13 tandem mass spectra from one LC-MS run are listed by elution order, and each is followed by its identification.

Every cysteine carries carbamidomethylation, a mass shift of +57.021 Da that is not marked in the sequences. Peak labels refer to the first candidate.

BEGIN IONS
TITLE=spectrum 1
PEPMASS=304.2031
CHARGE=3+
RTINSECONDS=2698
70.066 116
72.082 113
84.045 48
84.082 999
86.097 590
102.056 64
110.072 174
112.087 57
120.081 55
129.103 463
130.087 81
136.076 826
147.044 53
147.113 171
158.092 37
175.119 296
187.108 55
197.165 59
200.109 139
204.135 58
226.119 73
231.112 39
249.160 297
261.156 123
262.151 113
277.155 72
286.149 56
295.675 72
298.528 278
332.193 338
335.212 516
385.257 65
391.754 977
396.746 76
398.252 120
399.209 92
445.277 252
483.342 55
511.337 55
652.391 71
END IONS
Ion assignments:
mz,ion
84.082,immonium K-NH3
391.754,y7^2
86.097,immonium L/I
335.212,y6^2
175.119,y1
298.528,p-NH3^3
398.252,internal IAGR
70.066,immonium P
652.391,y6-NH3
385.257,y3
112.087,immonium R-NH3
158.092,y1-NH3
Peptide call: KIAGRPLR [confident, 98%]
Stretches of unproven order: A3-R5, P6-L7

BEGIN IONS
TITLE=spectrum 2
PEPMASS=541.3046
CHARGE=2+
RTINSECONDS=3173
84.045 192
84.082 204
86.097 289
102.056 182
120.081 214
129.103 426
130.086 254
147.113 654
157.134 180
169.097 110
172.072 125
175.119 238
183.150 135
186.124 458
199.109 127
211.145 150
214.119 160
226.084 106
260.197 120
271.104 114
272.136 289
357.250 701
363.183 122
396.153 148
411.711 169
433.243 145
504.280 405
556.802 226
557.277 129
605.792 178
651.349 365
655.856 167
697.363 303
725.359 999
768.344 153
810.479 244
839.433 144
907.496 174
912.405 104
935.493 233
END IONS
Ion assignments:
mz,ion
725.359,b7
357.250,y3
147.113,y1
129.103,y1-H2O
697.363,a7
272.136,b2
86.097,immonium L/I
130.086,y1-NH3
810.479,y8
935.493,b9
84.082,immonium K-NH3
907.496,y9-H2O
411.711,b8^2
211.145,internal PL
183.150,internal PL-CO
199.109,internal PT
363.183,b7^2
260.197,y2
169.097,internal PA
Peptide call: RDPTSPAPLK [confident, 99%]
Stretches of unproven order: R1-D2, P3-A7
Further peaks fit a co-eluting peptide: ENSTFATGGAK, 2+, precursor 541.76. Ions: y5 433.243, y6 504.280, y7 651.349, y9 839.433

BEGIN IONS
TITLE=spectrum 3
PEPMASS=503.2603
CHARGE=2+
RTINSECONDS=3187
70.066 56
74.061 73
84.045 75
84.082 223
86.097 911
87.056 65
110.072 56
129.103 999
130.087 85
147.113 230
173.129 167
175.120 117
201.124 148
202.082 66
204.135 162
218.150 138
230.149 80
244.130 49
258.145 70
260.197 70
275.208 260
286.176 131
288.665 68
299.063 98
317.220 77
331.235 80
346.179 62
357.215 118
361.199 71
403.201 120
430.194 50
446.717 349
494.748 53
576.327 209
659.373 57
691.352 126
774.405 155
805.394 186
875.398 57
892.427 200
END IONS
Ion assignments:
mz,ion
86.097,immonium L/I
446.717,y7^2
84.082,immonium K-NH3
576.327,y4
892.427,y7
805.394,y6
173.129,a2
201.124,b2
691.352,y5
403.201,y6^2
175.120,y1
361.199,y2
288.665,y4^2
202.082,internal SN
87.056,immonium N
346.179,y5^2
875.398,y7-NH3
494.748,p-NH3^2
430.194,b4
Peptide call: ISNDSKWR [confident, 99%]
Stretches of unproven order: S5-K6

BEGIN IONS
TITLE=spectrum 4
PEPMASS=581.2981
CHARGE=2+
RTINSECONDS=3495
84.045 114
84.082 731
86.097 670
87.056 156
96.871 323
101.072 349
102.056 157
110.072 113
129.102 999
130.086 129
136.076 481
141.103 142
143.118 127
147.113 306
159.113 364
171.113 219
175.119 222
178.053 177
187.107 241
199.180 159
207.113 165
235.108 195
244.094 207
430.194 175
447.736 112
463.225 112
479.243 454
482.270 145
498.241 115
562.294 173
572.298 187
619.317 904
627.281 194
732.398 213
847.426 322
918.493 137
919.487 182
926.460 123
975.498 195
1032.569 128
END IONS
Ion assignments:
mz,ion
619.317,y7
86.097,immonium L/I
479.243,y10-H2O^2
159.113,a2
101.072,immonium Q
847.426,y9
187.107,b2
175.119,y1
732.398,y8
430.194,b4
562.294,y6
84.045,immonium Q-NH3
Peptide call: SVQDLGGSATAR [confident, 99%]
Stretches of unproven order: S1-V2, G7-A11

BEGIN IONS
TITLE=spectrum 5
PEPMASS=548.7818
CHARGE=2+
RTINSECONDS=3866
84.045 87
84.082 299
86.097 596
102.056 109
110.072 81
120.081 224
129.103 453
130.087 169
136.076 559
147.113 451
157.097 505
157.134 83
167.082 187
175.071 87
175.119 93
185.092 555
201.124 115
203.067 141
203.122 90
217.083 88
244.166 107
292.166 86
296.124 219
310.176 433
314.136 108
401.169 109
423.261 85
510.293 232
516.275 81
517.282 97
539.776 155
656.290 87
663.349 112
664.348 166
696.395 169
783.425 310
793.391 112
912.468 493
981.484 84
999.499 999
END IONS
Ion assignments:
mz,ion
999.499,y9
86.097,immonium L/I
136.076,immonium Y
185.092,b2
157.097,a2
912.468,y8
129.103,y1-H2O
147.113,y1
310.176,y2
783.425,y7
84.082,immonium K-NH3
510.293,y4
296.124,b3-H2O
167.082,b2-H2O
696.395,y6
130.087,y1-NH3
539.776,p-H2O^2
201.124,internal SI
102.056,immonium E
401.169,b4
314.136,b3
217.083,internal SE
84.045,immonium E-H2O
656.290,b7-H2O
175.071,internal SS
292.166,y2-H2O
423.261,y3
981.484,y9-H2O
Peptide call: PSESSVSIYK [confident, 99%]
Stretches of unproven order: S5-V6

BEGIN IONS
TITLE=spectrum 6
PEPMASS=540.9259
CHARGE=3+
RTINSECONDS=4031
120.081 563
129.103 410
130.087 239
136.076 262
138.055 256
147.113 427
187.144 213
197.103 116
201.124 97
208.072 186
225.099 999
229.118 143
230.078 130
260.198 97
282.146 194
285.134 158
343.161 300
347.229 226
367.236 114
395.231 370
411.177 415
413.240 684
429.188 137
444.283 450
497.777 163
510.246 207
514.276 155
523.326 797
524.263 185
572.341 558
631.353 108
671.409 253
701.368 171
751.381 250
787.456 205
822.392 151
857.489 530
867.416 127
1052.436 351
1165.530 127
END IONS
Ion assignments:
mz,ion
147.113,y1
129.103,y1-H2O
1052.436,y9
343.161,b3
130.087,y1-NH3
822.392,y7
1165.530,y10
Peptide call: INDLIDDSEEDSKK [probable, 90%]
Stretches of unproven order: I1-D3, S8-K13

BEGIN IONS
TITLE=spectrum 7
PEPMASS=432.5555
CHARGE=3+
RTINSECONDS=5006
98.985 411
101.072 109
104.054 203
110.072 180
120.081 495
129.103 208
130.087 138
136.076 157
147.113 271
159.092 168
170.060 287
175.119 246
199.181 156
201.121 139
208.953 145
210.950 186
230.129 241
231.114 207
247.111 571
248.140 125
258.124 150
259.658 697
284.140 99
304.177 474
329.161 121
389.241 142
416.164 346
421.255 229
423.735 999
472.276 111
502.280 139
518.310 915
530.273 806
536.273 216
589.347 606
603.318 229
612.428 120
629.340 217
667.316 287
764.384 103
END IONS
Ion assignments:
mz,ion
530.273,b4
120.081,immonium F
304.177,b2
667.316,y5
147.113,y1
603.318,y5-CH4SO
629.340,b5
536.273,y4
129.103,y1-H2O
104.054,immonium M
389.241,y3
502.280,a4
201.121,b3^2
130.087,y1-NH3
472.276,y4-CH4SO
Peptide call: RFPEVMM(ox)LEK [probable, 90%]; else RFPEVM(ox)MLEK [unlikely, 5%]
Same sequence; the site is what is uncertain.
Stretches of unproven order: R1-F2, L8-E9

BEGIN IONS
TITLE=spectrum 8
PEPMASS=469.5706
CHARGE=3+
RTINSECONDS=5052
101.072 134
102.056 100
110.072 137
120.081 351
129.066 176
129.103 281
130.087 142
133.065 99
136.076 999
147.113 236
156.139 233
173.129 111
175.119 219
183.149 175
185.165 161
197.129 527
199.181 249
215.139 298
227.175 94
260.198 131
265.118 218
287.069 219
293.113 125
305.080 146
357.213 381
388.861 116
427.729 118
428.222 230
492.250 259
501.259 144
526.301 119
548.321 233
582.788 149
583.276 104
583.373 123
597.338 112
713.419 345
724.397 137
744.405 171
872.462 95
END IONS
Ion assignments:
mz,ion
136.076,immonium Y
120.081,immonium F
215.139,a2
129.103,y1-H2O
492.250,y8-H2O^2
147.113,y1
428.222,y7-NH3^2
265.118,internal YE-CO
744.405,y6
582.788,y9^2
501.259,y8^2
130.087,y1-NH3
110.072,immonium H
101.072,immonium Q
260.198,y2
293.113,internal YE
526.301,y4
427.729,y7-H2O^2
388.861,y9^3
597.338,y5
102.056,a1
872.462,y7
Peptide call: EIYEQFAHELK [confident, 99%]
Stretches of unproven order: E1-I2, H8-E9

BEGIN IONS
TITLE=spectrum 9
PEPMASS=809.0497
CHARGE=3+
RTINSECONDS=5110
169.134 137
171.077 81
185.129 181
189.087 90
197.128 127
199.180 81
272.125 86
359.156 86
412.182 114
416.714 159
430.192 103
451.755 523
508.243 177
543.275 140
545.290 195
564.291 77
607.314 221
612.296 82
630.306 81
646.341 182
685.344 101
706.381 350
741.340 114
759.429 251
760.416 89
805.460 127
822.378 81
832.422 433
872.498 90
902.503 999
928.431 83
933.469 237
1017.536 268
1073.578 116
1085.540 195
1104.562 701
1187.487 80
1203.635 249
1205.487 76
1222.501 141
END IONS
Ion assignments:
mz,ion
902.503,y8
1104.562,y10
451.755,y8^2
706.381,y6
1017.536,y9
1203.635,y11
607.314,y5
508.243,y4
1222.501,b12
169.134,internal PV-CO
197.128,internal PV
805.460,y7
430.192,b5-H2O
189.087,b2
359.156,b4-H2O
272.125,b3-H2O
630.306,b7-H2O
171.077,b2-H2O
1205.487,b12-NH3
Peptide call: STTSASLENDSEVSDPVVVETMK [probable, 90%]
Stretches of unproven order: S1-T2, T3-E12, E20-K23

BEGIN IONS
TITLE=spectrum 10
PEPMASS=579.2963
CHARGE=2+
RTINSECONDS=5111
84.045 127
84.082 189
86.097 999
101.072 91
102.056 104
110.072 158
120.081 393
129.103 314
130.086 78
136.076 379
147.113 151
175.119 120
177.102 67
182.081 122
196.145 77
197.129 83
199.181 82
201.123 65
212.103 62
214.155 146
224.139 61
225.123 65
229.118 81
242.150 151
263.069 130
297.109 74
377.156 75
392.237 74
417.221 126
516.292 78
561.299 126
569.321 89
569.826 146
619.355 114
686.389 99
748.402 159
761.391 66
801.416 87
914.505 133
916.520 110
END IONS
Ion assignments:
mz,ion
86.097,immonium L/I
136.076,immonium Y
748.402,b7
110.072,immonium H
84.045,immonium E-H2O
182.081,y1
619.355,b6
102.056,immonium E
297.109,y2
Peptide call: HLTPAVELDY [probable, 90%]
Stretches of unproven order: H1-V6

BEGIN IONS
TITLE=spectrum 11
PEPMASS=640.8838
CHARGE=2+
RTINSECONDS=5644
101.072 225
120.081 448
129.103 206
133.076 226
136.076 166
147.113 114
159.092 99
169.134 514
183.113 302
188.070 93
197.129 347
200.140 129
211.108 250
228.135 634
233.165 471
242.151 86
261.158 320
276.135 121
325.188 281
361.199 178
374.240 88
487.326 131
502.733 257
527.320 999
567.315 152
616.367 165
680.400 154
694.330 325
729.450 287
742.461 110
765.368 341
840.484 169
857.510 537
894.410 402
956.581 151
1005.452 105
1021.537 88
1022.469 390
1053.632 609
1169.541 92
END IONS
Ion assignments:
mz,ion
527.320,y9^2
228.135,b2
1053.632,y9
857.510,y7
169.134,internal PV-CO
197.129,internal PV
261.158,y2
729.450,y6
325.188,b3
211.108,b2-NH3
101.072,immonium Q
129.103,y1-H2O
840.484,y7-NH3
616.367,y5
680.400,internal PVQLEL
567.315,internal PVQLE
956.581,y8
487.326,y4
200.140,a2
147.113,y1
374.240,y3
242.151,internal QL
Peptide call: LNPVQLELLNK [confident, 99%]
Stretches of unproven order: L1-N2
Further peaks fit a co-eluting peptide: IFQEAGFEWR, 2+, precursor 641.82. Ions: y2 361.199, y5 694.330, y6 765.368, y7 894.410, y8 1022.469, y9 1169.541

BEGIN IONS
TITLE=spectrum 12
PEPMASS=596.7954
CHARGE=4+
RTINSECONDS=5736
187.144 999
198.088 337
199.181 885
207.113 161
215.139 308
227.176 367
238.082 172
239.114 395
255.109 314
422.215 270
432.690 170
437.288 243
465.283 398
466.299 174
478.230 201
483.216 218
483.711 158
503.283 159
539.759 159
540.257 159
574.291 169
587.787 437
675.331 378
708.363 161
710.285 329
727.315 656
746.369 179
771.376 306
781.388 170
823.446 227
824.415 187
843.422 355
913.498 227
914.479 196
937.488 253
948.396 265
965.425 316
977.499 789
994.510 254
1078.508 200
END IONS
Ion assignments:
mz,ion
675.331,y6
843.422,y8
771.376,b13^2
422.215,y8^2
478.230,b4
746.369,y7
781.388,y14^2
207.113,a2
503.283,y4
Peptide call: SFKDPTFFLSHYAPAGDIQDK [probable, 90%]
Stretches of unproven order: S1-D4, P5-F7, F8-A13, G16-D17, I18-K21

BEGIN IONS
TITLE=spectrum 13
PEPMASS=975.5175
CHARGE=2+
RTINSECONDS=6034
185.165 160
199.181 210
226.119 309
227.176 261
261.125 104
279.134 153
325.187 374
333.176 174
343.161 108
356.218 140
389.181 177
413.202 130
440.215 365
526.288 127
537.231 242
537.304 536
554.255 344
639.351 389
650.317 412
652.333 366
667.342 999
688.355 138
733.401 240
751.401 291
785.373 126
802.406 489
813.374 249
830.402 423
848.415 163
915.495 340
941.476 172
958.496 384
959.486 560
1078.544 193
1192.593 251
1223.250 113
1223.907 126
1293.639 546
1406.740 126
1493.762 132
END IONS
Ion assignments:
mz,ion
1293.639,y11
802.406,y7
915.495,y8
227.176,b2
1192.593,y10
199.181,a2
1078.544,y9
333.176,y3
356.218,b3
688.355,y6
1493.762,y13
526.288,b5-H2O
1406.740,y12
785.373,y7-NH3
Peptide call: ILETSITNYINNQIDAK [confident, 99%]
Stretches of unproven order: N12-I14, D15-K17

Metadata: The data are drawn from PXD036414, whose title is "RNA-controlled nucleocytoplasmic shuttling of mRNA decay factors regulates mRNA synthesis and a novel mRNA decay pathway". The sample was obtained from Saccharomyces cerevisiae. FLAG-tagged Xrn1 interactome affinity purified from yeast, separated by SDS-PAGE, in-gel trypsin digestion, LC-MS/MS on Q Exactive. Proteins were digested with trypsin. Instrument: Q Exactive (fragmentation by HCD).